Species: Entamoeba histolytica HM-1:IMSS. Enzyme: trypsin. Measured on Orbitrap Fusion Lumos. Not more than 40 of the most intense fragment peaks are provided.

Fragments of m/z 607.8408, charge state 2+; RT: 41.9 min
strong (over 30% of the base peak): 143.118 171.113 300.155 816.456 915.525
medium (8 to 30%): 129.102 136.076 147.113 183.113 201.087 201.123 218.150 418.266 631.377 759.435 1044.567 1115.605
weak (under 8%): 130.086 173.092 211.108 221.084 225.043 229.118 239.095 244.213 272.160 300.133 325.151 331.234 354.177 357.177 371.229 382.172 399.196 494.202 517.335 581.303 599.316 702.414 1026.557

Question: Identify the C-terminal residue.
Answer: Lysine, symbol K.

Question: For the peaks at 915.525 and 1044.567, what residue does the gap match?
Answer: The two peaks differ by 129.042; this matches glutamate (E), residue mass 129.043.

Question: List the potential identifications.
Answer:
1) VAEVGGANVSIAK	confident

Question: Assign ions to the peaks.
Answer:
* 147.11 = y1
* 218.15 = y2
* 331.23 = y3
* 418.27 = y4
* 517.34 = y5
* 631.38 = y6
* 702.41 = y7
* 759.44 = y8
* 816.46 = y9
* 915.53 = y10
* 1044.57 = y11
* 1115.61 = y12
* 171.11 = b2
* 300.16 = b3
* 129.10 = y1-H2O
* 130.09 = y1-NH3
* 201.12 = y2-NH3
* 1026.56 = y11-H2O
* 143.12 = a2
* 272.16 = a3
* 173.09 = int AE-CO
* 201.09 = int AE
* 211.11 = int EV-H2O
* 229.12 = int EV
* 300.13 = int GGAN
* 357.18 = int AEVG
* 371.23 = int VSIA